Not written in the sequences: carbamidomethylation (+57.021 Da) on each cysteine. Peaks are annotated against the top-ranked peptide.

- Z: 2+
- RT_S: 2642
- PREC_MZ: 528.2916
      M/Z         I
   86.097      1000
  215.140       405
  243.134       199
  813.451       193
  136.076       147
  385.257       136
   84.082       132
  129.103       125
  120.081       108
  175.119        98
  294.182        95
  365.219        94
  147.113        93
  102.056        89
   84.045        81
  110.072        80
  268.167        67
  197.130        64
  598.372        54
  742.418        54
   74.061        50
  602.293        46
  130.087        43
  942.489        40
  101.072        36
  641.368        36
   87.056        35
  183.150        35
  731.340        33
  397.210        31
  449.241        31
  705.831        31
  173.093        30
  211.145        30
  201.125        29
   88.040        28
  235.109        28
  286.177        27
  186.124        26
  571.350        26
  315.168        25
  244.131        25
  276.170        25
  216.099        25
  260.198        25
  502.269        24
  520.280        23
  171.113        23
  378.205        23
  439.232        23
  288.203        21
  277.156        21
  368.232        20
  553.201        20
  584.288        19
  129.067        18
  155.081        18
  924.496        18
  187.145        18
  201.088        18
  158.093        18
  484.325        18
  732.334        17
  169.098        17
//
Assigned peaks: y1 at 147.113; y2 at 294.182; y3 at 365.219; y5 at 641.368; y6 at 742.418; y7 at 813.451; y8 at 942.489; b2 at 243.134; y1-H2O at 129.103; y1-NH3 at 130.087; y2-H2O at 276.170; y2-NH3 at 277.156; b4-H2O at 397.210; a2 at 215.140; a3 at 286.177; internal AT-H2O at 155.081; internal AT at 173.093; internal EA at 201.088; internal YA at 235.109; internal TLY at 378.205; internal ATLY at 449.241; imm. T at 74.061; imm. E-H2O at 84.045; imm. K-NH3 at 84.082; imm. L/I at 86.097; imm. E at 102.056; imm. F at 120.081; imm. Y at 136.076
Peptide candidates:
1) LEATLYAFK 0.99
Elemental formula: C51H78N10O14 | Calculated mass: 1054.5699 Da | Mass error: -1.2 ppm | Bond coverage: 7 of 8 | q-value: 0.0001 | Neutral mass: 1054.569 Da

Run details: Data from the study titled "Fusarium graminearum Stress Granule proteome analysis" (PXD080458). Derived from Fusarium graminearum. Sample details: extract: stress granule-enriched fraction. Cleaved with trypsin. Mass spectrometer: Q Exactive.